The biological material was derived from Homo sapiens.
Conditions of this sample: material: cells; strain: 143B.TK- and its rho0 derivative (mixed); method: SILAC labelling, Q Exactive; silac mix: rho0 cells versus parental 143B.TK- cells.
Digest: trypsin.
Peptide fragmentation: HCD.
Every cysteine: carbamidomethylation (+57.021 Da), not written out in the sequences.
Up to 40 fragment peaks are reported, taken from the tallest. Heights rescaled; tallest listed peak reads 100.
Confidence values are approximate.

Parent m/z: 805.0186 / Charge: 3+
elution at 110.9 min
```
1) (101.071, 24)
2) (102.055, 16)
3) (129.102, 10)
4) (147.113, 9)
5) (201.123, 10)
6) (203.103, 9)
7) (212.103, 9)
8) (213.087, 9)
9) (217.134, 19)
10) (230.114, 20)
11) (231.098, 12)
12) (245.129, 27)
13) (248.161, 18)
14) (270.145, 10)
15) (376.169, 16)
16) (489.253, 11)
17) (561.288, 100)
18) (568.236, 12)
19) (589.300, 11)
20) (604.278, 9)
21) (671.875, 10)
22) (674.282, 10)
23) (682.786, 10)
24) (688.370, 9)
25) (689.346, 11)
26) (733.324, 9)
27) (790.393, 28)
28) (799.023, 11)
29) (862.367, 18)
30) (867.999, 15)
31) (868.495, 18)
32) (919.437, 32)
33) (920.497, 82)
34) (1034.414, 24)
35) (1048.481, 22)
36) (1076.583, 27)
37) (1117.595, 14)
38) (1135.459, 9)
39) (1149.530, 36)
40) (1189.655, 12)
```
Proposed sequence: PFMLDEEGDTQTEETQPSETK as its M+1 isotope (strong)
Mods: none; Calculated mass: 2411.0322 Da; Intensity explained: 66%; Order not shown by the fragments: P1-F2, G8-D9, P17-E19
Peaks accounted for: 561.288 y5, 1149.530 y10, 919.437 y8, 790.393 y7, 245.129 b2, 101.071 immonium Q, 1034.414 b9, 1048.481 y9, 230.114 int. TQ, 217.134 a2, 248.161 y2, 862.367 b7, 376.169 b3, 102.055 immonium E, 231.098 int. TE, 489.253 b4, 689.346 y6, 129.102 y1-H2O, 213.087 int. TE-H2O, 212.103 int. TQ-H2O, 733.324 b6, 604.278 b5, 147.113 y1, 203.103 int. TE-CO, 1135.459 b10